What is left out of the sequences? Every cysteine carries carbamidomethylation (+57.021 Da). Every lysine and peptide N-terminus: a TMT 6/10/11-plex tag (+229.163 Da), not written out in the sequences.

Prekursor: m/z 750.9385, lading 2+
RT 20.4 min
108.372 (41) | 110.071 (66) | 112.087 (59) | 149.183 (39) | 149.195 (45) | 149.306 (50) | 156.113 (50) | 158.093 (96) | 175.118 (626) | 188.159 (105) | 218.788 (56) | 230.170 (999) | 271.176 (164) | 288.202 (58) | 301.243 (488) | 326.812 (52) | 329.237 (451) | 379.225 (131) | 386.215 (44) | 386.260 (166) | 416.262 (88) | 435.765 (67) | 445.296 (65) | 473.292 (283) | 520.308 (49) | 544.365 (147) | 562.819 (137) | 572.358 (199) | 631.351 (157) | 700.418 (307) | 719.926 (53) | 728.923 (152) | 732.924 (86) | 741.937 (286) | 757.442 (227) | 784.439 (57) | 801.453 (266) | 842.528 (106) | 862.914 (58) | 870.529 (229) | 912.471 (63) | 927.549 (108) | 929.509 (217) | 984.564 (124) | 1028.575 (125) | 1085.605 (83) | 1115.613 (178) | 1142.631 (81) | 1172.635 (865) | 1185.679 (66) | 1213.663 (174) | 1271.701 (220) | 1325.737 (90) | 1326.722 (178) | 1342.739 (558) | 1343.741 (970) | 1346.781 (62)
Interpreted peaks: 175.118 = y1 +R, 288.202 = y2 +L, 416.262 = y4 +GA, 631.351 = y7 +GGT, 801.453 = y9 +GL, 929.509 = y10 +Q, 1028.575 = y11 +V, 1115.613 = y12 +S, 1172.635 = y13 +G, 329.237 = b1 +V, 386.260 = b2 +G, 473.292 = b3 +S, 572.358 = b4 +V, 700.418 = b5 +Q, 757.442 = b6 +G, 870.529 = b7 +L, 927.549 = b8 +G, 984.564 = b9 +G, 1085.605 = b10 +T, 1142.631 = b11 +G, 1213.663 = b12 +A, 158.093 = y1-NH3, 271.176 = y2-NH3, 784.439 = y9-NH3, 301.243 = a1, 445.296 = a3, 544.365 = a4, 842.528 = a7, 1185.679 = a12, 741.937 = p-H2O++, 112.087 = Imm-R-NH3, 230.170 = cleaved tag
Sequence: VGSVQGLGGTGALR (prob. 0.99)
Mods: only the fixed ones
Elemental formula: C61[13C]4H114N19[15N]O20
Calculated mass: 1499.8623 Da
Protein's organism: Gallus gallus
Neutral mass: 1499.862 Da

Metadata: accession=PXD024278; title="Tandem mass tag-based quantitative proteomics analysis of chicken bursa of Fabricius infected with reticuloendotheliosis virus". Organism: Gallus gallus. The study examines how reticuloendotheliosis virus infection changes the proteome of the chicken bursa of Fabricius over time. Uninfected control chickens were compared with chickens 7, 14, 21 and 28 days after intraperitoneal infection, three chickens per group, using TMT labelling with all groups pooled in each multiplexed set. Proteins were subjected to digestion with trypsin. The spectra come from Q Exactive Plus, and fragmentation was by HCD.